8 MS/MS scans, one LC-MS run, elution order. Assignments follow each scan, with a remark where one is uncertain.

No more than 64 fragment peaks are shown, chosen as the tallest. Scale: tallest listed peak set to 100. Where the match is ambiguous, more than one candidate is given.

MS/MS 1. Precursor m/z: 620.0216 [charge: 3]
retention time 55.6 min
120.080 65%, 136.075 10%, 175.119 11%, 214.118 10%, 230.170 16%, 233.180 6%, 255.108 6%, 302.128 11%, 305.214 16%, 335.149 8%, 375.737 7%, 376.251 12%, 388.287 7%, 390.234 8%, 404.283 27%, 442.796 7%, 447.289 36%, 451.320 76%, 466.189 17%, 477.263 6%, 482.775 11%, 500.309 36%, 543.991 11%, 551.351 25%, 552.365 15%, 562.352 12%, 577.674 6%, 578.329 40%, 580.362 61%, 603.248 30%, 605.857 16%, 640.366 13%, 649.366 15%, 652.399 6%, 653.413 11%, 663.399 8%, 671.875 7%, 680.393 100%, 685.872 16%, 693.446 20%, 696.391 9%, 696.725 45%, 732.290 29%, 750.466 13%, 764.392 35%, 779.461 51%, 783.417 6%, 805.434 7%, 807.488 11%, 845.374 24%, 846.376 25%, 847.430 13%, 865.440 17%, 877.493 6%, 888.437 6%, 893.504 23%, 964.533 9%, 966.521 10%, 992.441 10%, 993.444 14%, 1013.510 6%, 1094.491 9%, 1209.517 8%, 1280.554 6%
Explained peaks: 451.320 (y1), 580.362 (y2), 693.446 (y3), 807.488 (y4), 404.283 (b1), 551.351 (b2), 680.393 (b3), 779.461 (b4), 893.504 (b5), 964.533 (b6), 562.352 (y2-H2O), 877.493 (y5-NH3), 652.399 (a3), 214.118 (VN internal), 120.080 (F immonium), 305.214 (whole tag)
Leading candidate: [+304.2071]-VFEVNASNLEK[+304.2071]
Certainty: almost certain
Other possibilities: none
Formula: C71[13C]14H138N16[15N]4O25
Precursor mass error: -3.4 ppm
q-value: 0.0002
Source protein: Leucine--tRNA ligase, cytoplasmic (LARS1, Q9P2J5)

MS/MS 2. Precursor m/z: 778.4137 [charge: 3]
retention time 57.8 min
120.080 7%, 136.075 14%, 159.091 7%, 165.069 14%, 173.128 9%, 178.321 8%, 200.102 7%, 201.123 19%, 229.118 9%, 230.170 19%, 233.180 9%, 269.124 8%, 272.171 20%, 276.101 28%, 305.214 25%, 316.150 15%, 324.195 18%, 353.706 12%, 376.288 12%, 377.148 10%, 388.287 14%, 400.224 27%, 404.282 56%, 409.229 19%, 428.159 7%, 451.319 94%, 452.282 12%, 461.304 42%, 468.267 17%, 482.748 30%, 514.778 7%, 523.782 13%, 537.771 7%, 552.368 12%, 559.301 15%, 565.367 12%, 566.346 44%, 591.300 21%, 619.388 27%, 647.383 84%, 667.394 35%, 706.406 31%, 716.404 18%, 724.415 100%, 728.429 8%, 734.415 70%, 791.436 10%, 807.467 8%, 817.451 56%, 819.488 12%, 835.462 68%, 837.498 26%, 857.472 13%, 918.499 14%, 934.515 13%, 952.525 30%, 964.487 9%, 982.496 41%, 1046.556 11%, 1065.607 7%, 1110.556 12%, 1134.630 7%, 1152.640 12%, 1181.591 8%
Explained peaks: 451.319 (y1), 566.346 (y2), 667.394 (y3), 724.415 (y4), 837.498 (y5), 952.525 (y6), 1065.607 (y7), 1152.640 (y8), 404.282 (b1), 461.304 (b2), 647.383 (b3), 734.415 (b4), 835.462 (b5), 982.496 (b6), 1110.556 (b7), 1181.591 (b8), 706.406 (y4-H2O), 353.706 (y4-H2O^2+), 819.488 (y5-H2O), 934.515 (y6-H2O), 1134.630 (y8-H2O), 716.404 (b4-H2O), 817.451 (b5-H2O), 918.499 (b6-CH4SO), 964.487 (b6-H2O), 1046.556 (b7-CH4SO), 376.288 (a1), 619.388 (a3), 807.467 (a5), 173.128 (SL-CO internal), 200.102 (QA internal), 201.123 (SL internal), 229.118 (LD internal), 276.101 (M[+15.9949]Q internal), 316.150 (SLD internal), 377.148 (TM[+15.9949]Q internal), 159.091 (W immonium), 305.214 (whole tag)
Leading candidate: [+304.2071]-VGWSTM[+15.9949]QASLDLGTDK[+304.2071]
Certainty: almost certain
Other possibilities: none
Formula: C89[13C]14H167N21[15N]4O33S
Precursor mass error: -1.6 ppm
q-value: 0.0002
Source protein: ATP-dependent RNA helicase DDX1 (DDX1, Q92499)

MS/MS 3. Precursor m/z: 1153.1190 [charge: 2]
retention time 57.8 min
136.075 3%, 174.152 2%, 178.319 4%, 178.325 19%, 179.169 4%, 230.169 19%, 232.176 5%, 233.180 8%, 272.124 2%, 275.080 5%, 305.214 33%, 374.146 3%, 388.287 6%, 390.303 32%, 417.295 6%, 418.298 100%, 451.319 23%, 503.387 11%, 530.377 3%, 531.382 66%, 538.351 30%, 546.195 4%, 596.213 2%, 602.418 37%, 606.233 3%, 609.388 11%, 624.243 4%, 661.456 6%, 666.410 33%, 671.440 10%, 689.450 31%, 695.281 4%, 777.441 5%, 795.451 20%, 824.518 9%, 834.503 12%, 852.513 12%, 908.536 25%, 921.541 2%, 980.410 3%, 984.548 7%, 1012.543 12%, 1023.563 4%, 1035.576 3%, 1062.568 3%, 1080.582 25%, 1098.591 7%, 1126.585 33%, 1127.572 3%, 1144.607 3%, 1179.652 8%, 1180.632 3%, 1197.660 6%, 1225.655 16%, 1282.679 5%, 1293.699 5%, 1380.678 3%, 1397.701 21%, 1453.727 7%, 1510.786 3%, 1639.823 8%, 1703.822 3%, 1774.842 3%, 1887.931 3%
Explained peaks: 451.319 (y1), 538.351 (y2), 609.388 (y3), 666.410 (y4), 795.451 (y5), 908.536 (y6), 1023.563 (y7), 1080.582 (y8), 1179.652 (y9), 1293.699 (y10), 1453.727 (y11), 1703.822 (y13), 1774.842 (y14), 1887.931 (y15), 418.298 (b1), 531.382 (b2), 602.418 (b3), 689.450 (b4), 852.513 (b5), 1012.543 (b6), 1126.585 (b7), 1225.655 (b8), 1282.679 (b9), 1397.701 (b10), 1510.786 (b11), 1639.823 (b12), 777.441 (y5-H2O), 1062.568 (y8-H2O), 671.440 (b4-H2O), 834.503 (b5-H2O), 1380.678 (b10-NH3), 390.303 (a1), 503.387 (a2), 661.456 (a4), 824.518 (a5), 984.548 (a6), 1098.591 (a7), 1197.660 (a8), 1144.607 (precursor-NH3^2+), 272.124 (VGD internal), 275.080 (C[+57.0215]N internal), 374.146 (C[+57.0215]NV internal), 136.075 (Y immonium), 305.214 (whole tag)
Leading candidate: [+304.2071]-LIASYC[+57.0215]NVGDIEGASK[+304.2071]
Certainty: almost certain
Other possibilities: none
Formula: C88[13C]14H167N21[15N]4O32S
Precursor mass error: -2.0 ppm
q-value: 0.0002
Source protein: Leucine-rich PPR motif-containing protein, mitochondrial (LRPPRC, P42704)

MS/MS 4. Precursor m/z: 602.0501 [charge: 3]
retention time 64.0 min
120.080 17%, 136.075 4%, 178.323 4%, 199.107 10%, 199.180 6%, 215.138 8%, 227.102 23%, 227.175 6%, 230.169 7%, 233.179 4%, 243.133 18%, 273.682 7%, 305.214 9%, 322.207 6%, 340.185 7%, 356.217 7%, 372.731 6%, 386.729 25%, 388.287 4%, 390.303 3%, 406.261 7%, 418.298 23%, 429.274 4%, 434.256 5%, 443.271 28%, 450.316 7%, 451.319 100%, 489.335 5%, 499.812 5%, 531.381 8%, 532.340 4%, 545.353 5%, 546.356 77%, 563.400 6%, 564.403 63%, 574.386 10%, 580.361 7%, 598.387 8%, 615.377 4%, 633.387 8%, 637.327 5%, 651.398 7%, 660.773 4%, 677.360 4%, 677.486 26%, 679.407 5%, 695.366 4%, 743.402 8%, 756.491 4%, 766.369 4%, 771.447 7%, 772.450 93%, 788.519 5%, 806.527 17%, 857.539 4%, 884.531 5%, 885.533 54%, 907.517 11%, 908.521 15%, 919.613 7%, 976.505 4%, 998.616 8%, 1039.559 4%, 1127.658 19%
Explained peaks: 451.319 (y1), 564.403 (y2), 677.486 (y3), 806.527 (y4), 919.613 (y5), 418.298 (b1), 546.356 (b2), 772.450 (b4), 885.533 (b5), 998.616 (b6), 1127.658 (b7), 788.519 (y4-H2O), 390.303 (a1), 857.539 (a5), 199.107 (PE-CO internal), 199.180 (IL-CO internal), 215.138 (EI-CO internal), 227.102 (PE internal), 227.175 (IL internal), 243.133 (EI internal), 340.185 (PEI internal), 356.217 (EIL internal), 305.214 (whole tag)
Leading candidate: [+304.2071]-IQPEILELIK[+304.2071]
Certainty: almost certain
Other possibilities: none
Formula: C72[13C]14H148N14[15N]4O22
Precursor mass error: -4.5 ppm
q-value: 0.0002

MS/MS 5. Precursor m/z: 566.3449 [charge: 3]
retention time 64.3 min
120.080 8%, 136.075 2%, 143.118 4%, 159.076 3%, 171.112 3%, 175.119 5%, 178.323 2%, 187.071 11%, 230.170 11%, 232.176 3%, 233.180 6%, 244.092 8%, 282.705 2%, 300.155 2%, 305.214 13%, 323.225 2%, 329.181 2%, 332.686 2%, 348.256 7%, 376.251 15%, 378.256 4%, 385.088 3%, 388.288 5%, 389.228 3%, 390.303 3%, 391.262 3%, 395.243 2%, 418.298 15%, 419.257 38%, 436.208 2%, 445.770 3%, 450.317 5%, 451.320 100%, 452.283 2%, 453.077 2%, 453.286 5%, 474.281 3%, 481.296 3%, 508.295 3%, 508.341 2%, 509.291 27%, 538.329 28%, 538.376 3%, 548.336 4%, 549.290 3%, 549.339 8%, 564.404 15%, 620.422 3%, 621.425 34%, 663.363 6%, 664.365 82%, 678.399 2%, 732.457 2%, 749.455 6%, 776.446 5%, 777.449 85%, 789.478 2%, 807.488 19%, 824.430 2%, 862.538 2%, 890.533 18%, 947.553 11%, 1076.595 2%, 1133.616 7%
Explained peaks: 451.320 (y1), 564.404 (y2), 282.705 (y2^2+), 621.425 (y3), 807.488 (y5), 418.298 (b1), 549.339 (b2), 664.365 (b3), 777.449 (b4), 890.533 (b5), 947.553 (b6), 1076.595 (b7), 1133.616 (b8), 732.457 (y4-H2O), 789.478 (y5-H2O), 395.243 (y5-H2O^2+), 390.303 (a1), 749.455 (a4), 862.538 (a5), 143.118 (LG-CO internal), 159.076 (GE-CO internal), 171.112 (LG internal), 187.071 (GE internal), 244.092 (GEG internal), 300.155 (LGE internal), 305.214 (whole tag)
Leading candidate: [+304.2071]-LMDLLGEGLK[+304.2071]
Certainty: almost certain
Other possibilities: none
Formula: C64[13C]14H135N13[15N]4O21S
Precursor mass error: +2.3 ppm
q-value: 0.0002
Source protein: Arginine--tRNA ligase, cytoplasmic (RARS1, P54136)

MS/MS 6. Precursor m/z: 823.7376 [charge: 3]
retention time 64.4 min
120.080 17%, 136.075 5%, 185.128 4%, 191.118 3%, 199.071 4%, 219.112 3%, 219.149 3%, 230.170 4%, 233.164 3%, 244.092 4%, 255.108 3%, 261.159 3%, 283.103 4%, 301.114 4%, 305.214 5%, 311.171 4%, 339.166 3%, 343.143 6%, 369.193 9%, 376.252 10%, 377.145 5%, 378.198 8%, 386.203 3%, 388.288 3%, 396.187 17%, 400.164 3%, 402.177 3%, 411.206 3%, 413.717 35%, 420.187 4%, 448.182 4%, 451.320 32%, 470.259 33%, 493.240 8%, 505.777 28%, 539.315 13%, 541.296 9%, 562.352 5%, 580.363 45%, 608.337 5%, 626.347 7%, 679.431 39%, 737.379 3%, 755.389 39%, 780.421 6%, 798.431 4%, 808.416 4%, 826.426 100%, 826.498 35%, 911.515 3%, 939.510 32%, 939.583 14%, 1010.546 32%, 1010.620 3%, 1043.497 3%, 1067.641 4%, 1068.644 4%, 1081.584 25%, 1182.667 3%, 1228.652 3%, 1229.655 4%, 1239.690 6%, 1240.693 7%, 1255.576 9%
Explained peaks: 1043.497 (y8), 1255.576 (y10), 780.421 (b4), 120.080 (F immonium), 136.075 (Y immonium), 305.214 (whole tag)
Leading candidate: [+304.2071]-VFNDYTAVPDLYFENAMR
Certainty: about even
Other possibilities: none

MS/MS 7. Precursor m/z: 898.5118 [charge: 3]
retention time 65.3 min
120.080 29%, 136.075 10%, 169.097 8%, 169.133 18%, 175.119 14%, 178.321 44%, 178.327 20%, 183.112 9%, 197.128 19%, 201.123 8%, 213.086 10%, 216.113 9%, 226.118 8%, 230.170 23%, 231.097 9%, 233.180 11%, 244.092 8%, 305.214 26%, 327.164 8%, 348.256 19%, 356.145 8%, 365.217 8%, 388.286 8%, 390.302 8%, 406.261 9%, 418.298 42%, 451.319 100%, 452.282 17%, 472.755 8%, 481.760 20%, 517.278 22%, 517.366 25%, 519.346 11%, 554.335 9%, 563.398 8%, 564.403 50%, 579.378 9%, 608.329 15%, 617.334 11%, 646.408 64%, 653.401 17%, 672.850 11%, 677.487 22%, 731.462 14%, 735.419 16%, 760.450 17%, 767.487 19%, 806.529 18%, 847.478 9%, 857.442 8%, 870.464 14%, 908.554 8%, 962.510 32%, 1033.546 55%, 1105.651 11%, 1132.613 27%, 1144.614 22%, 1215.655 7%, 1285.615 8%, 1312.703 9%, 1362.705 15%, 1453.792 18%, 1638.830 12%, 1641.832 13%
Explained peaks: 451.319 (y1), 564.403 (y2), 677.487 (y3), 806.529 (y4), 1105.651 (y7), 418.298 (b1), 517.366 (b2), 646.408 (b3), 760.450 (b4), 847.478 (b5), 962.510 (b6), 1033.546 (b7), 1132.613 (b8), 1362.705 (b10), 1215.655 (b9-H2O), 390.302 (a1), 183.112 (VT-H2O internal), 201.123 (VT internal), 213.086 (TE-H2O internal), 231.097 (TE internal), 244.092 (EN internal), 305.214 (whole tag)
Leading candidate: [+304.2071]-IVENSDAVTEILNNAELLK[+304.2071]
Certainty: almost certain
Other possibilities: none
Formula: C106[13C]14H203N25[15N]4O39
Precursor mass error: -0.3 ppm
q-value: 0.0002
Source protein: 26S proteasome non-ATPase regulatory subunit 5 (PSMD5, Q16401)

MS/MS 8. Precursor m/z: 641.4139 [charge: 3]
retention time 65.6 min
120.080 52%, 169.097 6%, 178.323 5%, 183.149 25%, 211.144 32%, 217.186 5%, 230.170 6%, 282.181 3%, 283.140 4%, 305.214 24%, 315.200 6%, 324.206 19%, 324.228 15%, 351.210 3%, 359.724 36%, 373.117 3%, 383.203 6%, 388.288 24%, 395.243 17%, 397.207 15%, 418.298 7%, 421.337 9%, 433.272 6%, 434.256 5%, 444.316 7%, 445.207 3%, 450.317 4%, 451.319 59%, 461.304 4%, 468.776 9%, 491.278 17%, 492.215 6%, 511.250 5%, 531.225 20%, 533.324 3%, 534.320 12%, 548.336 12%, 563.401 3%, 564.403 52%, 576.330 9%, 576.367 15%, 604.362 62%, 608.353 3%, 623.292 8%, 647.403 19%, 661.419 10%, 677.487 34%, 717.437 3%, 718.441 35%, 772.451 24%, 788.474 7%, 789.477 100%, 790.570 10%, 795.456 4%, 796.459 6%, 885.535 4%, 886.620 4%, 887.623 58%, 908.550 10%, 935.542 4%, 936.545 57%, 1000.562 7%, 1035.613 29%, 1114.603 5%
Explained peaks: 451.319 (y1), 564.403 (y2), 677.487 (y3), 790.570 (y4), 887.623 (y5), 444.316 (y5^2+), 433.272 (b1), 534.320 (b2), 647.403 (b3), 718.441 (b4), 789.477 (b5), 936.545 (b6), 1035.613 (b7), 772.451 (b5-NH3), 908.550 (a6), 183.149 (PL-CO internal), 211.144 (PL internal), 324.228 (PLL internal), 120.080 (F immonium), 305.214 (whole tag)
Leading candidate: [+304.2071]-QTLAAFVPLLLK[+304.2071]
Certainty: almost certain
Other possibilities: none
Formula: C80[13C]14H158N16[15N]4O21
Precursor mass error: -3.3 ppm
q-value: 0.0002
Source protein: Condensin complex subunit 1 (NCAPD2, Q15021)

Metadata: The sample is from Homo sapiens. Sample details: strain: SK-N-BE(2)C; material: cells; medium: DMEM with 10% fetal bovine serum; mixed conditions: Regorafenib vs DMSO vehicle, DHODH shRNA knockdown vs LacZ control; fraction: fraction 7. Proteins were digested with trypsin. Instrument: Orbitrap Fusion Lumos; fragmentation: HCD.